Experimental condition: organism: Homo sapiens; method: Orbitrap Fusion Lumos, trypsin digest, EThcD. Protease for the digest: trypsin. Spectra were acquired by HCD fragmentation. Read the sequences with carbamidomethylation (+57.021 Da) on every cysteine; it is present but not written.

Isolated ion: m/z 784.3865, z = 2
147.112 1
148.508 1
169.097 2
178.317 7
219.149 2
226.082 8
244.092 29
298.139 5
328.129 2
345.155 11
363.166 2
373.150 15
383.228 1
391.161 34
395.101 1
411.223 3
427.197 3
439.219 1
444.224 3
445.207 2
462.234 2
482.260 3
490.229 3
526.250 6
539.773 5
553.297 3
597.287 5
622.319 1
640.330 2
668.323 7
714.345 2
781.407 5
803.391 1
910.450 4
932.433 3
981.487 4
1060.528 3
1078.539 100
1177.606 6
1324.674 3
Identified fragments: 147.112 y1, 169.097 internal PA, 226.082 b2-H2O, 244.092 b2, 298.139 internal PAE, 363.166 a3, 373.150 b3-H2O, 391.161 b3, 411.223 internal PAEI, 439.219 y3, 462.234 a4, 482.260 internal PAEIA, 490.229 b4, 526.250 y4, 539.773 y10(2+), 553.297 internal PAEIAA, 597.287 y5, 668.323 y6, 781.407 y7, 910.450 y8, 981.487 y9, 1060.528 y10-H2O, 1078.539 y10, 1177.606 y11, 1324.674 y12
Rank 1: ENFVPAEIAASYEK
P(correct): 99%
Mods: none; Elemental formula: C71H106N16O24; Calculated monoisotopic mass: 1566.7566 Da; Precursor mass error: +1.2 ppm; Intensity explained: 85%; Bond coverage: 11 of 13; Precursor neutral mass: 1566.758 Da; Residues whose order the peaks leave open: E1-N2, Y12-E13